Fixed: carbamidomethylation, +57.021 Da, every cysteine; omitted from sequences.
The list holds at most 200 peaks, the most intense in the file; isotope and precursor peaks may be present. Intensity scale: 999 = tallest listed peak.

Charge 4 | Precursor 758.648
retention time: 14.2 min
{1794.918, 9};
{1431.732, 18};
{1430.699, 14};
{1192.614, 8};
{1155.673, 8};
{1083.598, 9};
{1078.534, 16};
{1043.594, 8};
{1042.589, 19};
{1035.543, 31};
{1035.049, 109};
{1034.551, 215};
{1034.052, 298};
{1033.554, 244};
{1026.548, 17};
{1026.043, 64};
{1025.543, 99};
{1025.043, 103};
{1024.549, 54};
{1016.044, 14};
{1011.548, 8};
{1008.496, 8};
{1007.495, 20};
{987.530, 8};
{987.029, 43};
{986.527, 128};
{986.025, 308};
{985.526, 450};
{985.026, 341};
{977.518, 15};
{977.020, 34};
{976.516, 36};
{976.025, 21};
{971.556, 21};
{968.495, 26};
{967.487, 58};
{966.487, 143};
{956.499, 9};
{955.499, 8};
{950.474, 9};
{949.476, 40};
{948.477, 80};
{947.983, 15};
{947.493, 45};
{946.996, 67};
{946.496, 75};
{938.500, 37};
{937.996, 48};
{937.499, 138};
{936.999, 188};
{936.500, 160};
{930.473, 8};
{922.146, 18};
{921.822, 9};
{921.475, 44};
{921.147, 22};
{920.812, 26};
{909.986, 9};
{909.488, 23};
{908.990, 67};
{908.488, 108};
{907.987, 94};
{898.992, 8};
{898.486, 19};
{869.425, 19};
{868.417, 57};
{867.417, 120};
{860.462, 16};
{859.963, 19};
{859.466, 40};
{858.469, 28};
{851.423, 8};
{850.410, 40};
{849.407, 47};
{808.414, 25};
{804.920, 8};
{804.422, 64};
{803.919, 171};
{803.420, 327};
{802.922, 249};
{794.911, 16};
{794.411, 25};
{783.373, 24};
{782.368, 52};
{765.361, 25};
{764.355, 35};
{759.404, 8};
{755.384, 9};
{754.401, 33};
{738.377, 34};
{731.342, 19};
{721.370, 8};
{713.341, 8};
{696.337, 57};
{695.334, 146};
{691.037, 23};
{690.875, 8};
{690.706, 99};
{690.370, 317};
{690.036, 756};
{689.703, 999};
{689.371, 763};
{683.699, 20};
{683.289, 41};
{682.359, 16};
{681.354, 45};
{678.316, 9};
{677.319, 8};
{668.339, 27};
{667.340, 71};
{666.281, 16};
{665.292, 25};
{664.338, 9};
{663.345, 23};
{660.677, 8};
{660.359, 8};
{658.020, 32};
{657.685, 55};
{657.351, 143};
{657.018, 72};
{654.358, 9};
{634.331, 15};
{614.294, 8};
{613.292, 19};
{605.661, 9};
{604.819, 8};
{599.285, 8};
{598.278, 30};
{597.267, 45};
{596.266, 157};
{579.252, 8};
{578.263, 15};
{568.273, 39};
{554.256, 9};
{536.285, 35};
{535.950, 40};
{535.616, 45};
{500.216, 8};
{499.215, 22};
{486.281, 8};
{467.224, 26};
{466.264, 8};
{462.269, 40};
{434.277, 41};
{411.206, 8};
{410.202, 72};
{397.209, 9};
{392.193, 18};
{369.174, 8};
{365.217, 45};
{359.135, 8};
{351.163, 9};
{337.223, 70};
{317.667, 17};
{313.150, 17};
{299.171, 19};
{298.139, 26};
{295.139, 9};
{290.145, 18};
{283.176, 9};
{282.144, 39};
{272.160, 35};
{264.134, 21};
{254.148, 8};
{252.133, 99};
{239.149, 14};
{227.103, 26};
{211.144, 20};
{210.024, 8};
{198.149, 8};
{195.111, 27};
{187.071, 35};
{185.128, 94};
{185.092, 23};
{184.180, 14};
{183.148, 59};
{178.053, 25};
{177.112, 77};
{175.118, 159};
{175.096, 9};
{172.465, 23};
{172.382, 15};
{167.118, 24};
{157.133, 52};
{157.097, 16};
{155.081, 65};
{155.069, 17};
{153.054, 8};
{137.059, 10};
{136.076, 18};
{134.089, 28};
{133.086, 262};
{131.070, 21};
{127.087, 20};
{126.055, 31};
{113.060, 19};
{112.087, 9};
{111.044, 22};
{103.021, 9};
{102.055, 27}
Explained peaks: y1 = 175.118 | y2 = 290.145 | y5 = 634.331 | y5++ = 317.667 | y10++ = 604.819 | y11++ = 654.358 | y13++ = 754.401 | y14++ = 802.922 | y14+++ = 535.616 | y15++ = 859.466 | y16++ = 907.987 | y16+++ = 605.661 | y17++ = 936.500 | y18++ = 985.026 | y18+++ = 657.018 | y19++ = 1033.554 | y19+++ = 689.371 | y26+++ = 920.812 | b2 = 185.128 | b3 = 272.160 | b5 = 466.264 | b7 = 681.354 | b8 = 738.377 | b9 = 867.417 | b10 = 966.487 | y6-NH3 = 731.342 | y8-NH3 = 1007.495 | y9-NH3 = 1078.534 | y14-NH3++ = 794.411 | y18-H2O++ = 976.025 | y18-NH3++ = 976.516 | y19-H2O++ = 1024.549 | y19-NH3++ = 1025.043 | b2-H2O = 167.118 | b3-H2O = 254.148 | b7-H2O = 663.345 | b9-H2O = 849.407 | b10-H2O = 948.477 | a2 = 157.133 | internal PG-CO = 127.087 | internal PG = 155.081 | internal SP-CO = 157.097 | internal PL-CO = 183.148 | internal SP = 185.092 | internal GE = 187.071 | internal PP = 195.111 | internal PL = 211.144 | internal PE = 227.103 | internal PPG = 252.133 | internal SPP-H2O = 264.134 | internal SPP = 282.144 | internal PSQ-H2O = 295.139 | internal PEA = 298.139 | internal PSQ = 313.150 | internal PGPL = 365.217 | internal SPPS = 369.174 | internal PEAV = 397.209 | internal PPSQ = 410.202 | internal PPGPL = 462.269 | internal PPSQG = 467.224 | internal PSQGE = 499.215 | internal PPSQGE = 596.266 | internal PSQGEV = 598.278 | immonium E = 102.055 | immonium R-NH3 = 112.087 | immonium Y = 136.076 | internal PPSQ isotope = 411.206 | internal PSQGE isotope = 500.216 | y14+++ isotope = 535.950 | y14+++ 2nd isotope = 536.285 | internal PPSQGE isotope = 597.267 | internal PSQGEV isotope = 599.285 | y18+++ isotope = 657.351 | y18+++ 2nd isotope = 657.685 | y18+++ 3rd isotope = 658.020 | b7 isotope = 682.359 | y19+++ isotope = 689.703 | y19+++ 2nd isotope = 690.036 | y19+++ 3rd isotope = 690.370 | y14-NH3++ isotope = 794.911 | y14++ isotope = 803.420 | y14++ 2nd isotope = 803.919 | y14++ 3rd isotope = 804.422 | b9-H2O isotope = 850.410 | y15++ isotope = 859.963 | y15++ 2nd isotope = 860.462 | b9 isotope = 868.417 | b9 2nd isotope = 869.425 | y16++ isotope = 908.488 | y16++ 2nd isotope = 908.990 | y16++ 3rd isotope = 909.488 | y26+++ isotope = 921.147 | y26+++ 2nd isotope = 921.475 | y17++ isotope = 936.999 | y17++ 2nd isotope = 937.499 | y17++ 3rd isotope = 937.996 | b10-H2O isotope = 949.476 | b10-H2O 2nd isotope = 950.474 | b10 isotope = 967.487 | b10 2nd isotope = 968.495 | y18-NH3++ isotope = 977.020 | y18-NH3++ 2nd isotope = 977.518 | y18++ isotope = 985.526 | y18++ 2nd isotope = 986.025 | y18++ 3rd isotope = 986.527 | y8-NH3 isotope = 1008.496 | y19-NH3++ isotope = 1025.543 | y19-NH3++ 2nd isotope = 1026.043 | y19-NH3++ 3rd isotope = 1026.548 | y19++ isotope = 1034.052 | y19++ 2nd isotope = 1034.551 | y19++ 3rd isotope = 1035.049
Proposed sequence: LASPPSQGEVPPGPLPEAVLALYNSTRDR [0.99]
Monoisotopic mass: 3030.5774 Da
Cleavages seen: 18 of 28
From protein: Transforming growth factor beta-1 proprotein (TGFB1, P01137)
Position in protein: 59-87
Measured neutral mass: 3030.563 Da
Order not shown by the fragments: L1-A2, S6-Q7, E17-A18, L20-N24, S25-R27

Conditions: Organism of origin: Homo sapiens. Enzyme used for proteolysis: trypsin. Which fragmentation method? HCD.